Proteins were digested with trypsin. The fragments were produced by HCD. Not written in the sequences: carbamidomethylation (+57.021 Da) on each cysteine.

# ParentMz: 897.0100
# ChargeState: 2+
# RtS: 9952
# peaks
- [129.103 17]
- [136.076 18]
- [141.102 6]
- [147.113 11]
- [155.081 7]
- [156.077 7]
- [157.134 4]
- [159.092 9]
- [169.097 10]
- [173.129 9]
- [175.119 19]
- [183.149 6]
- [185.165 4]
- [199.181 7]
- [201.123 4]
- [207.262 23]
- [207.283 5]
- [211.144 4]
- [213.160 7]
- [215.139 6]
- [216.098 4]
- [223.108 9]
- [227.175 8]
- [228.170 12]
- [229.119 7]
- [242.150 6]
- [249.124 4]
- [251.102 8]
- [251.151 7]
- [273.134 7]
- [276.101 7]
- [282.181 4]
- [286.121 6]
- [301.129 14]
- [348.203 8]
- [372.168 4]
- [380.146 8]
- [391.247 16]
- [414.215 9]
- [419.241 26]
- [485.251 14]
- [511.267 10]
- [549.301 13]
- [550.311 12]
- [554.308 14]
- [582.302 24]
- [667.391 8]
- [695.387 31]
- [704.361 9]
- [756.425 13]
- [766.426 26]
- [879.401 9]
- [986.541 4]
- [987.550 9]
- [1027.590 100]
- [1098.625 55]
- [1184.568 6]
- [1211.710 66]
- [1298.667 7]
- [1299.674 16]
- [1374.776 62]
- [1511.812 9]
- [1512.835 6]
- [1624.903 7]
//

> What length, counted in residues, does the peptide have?
Residues: 16.

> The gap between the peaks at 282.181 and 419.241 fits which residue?
Delta = 137.060; match: histidine (H) (residue mass 137.059).

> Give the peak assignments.
y1 +R 175.119, y6 704.361, y9 +PLL 1027.590, y10 +A 1098.625, y11 +L 1211.710, y12 +Y 1374.776, y13++ +H 756.425, y14 +L 1624.903, b2 +AP 169.097, b3 +L 282.181, b4 +H 419.241, b5 +Y 582.302, b6 +L 695.387, b7 +A 766.426, a2 141.102, a4 391.247, a5 554.308, a6 667.391, int(LS-CO) 173.129, int(PL-CO) 183.149, int(LL-CO) 199.181, int(LS) 201.123, int(PL) 211.144, int(SQ) 216.098, int(LL) 227.175, int(LH) 251.151, int(HY-CO) 273.134, int(HY) 301.129, int(PLH) 348.203, int(LHY) 414.215, int(HYLA) 485.251, int(PLHY) 511.267, imm Y 136.076

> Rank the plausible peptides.
APLHYLAPLLSNLSQR (prob. 99%)

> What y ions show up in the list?
y1, y6, y9, y10, y11, y12, y13 and y14.

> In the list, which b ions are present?
b2, b3, b4, b5, b6 and b7.